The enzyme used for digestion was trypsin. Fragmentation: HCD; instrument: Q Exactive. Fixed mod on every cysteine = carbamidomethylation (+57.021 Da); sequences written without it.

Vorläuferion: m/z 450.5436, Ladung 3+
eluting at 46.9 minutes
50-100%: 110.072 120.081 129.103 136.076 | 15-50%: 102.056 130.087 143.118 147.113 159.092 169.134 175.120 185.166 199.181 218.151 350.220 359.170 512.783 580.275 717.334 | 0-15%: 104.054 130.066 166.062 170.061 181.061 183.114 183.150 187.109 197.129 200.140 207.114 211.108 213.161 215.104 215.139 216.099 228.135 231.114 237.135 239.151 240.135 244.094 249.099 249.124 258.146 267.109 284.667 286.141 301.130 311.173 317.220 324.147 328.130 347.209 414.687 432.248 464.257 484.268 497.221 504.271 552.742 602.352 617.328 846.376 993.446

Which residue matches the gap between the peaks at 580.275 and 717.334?
It works out to 137.059, which fits histidine (H) (residue mass 137.059).

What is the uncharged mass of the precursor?
The calculation (m/z − 1.00728) × 3 returns 1348.609 Da.

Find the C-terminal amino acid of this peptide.
Arginine, symbol R.

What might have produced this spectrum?
LNEFEHEFER, probability 0.99

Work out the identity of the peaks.
102.056  Imm-E
110.072  Imm-H
120.081  Imm-F
175.120  y1
200.140  a2
211.108  b2-NH3
228.135  b2
359.170  y5^2+
414.687  y6-H2O^2+
552.742  y8-H2O^2+
580.275  y4
717.334  y5
846.376  y6
993.446  y7
Probable co-eluting peptide: IVHYMTGLDVAK, 3+, precursor 449.58. Ions: y1 147.113, b2 213.161, y2 218.151, y3 317.220, b3 350.220, y4 432.248, y6 602.352